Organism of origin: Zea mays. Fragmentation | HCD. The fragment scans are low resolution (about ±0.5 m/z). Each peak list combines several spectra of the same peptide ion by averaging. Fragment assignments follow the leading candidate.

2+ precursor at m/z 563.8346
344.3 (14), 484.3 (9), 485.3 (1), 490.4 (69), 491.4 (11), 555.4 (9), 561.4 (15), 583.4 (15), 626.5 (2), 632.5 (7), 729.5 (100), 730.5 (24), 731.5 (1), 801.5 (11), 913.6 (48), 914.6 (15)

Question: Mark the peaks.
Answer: 490.4 [y4], 561.4 [y5 +A], 632.5 [y6 +A], 729.5 [y7 +P], 913.6 [y9 +LA], 491.4 [y4 M+1], 730.5 [y7 M+1], 914.6 [y9 M+1]

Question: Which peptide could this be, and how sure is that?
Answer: {"NVLAPAAPFVK": 0.99}

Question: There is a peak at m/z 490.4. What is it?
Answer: That's y4 at m/z 490.4, in other words the last 4 residues (PFVK), charge 1+.

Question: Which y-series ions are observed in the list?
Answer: y4, y5, y6, y7 and y9.

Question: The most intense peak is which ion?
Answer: m/z 729.5 is identified as y7, representing the last 7 residues (PAAPFVK), charge 1+.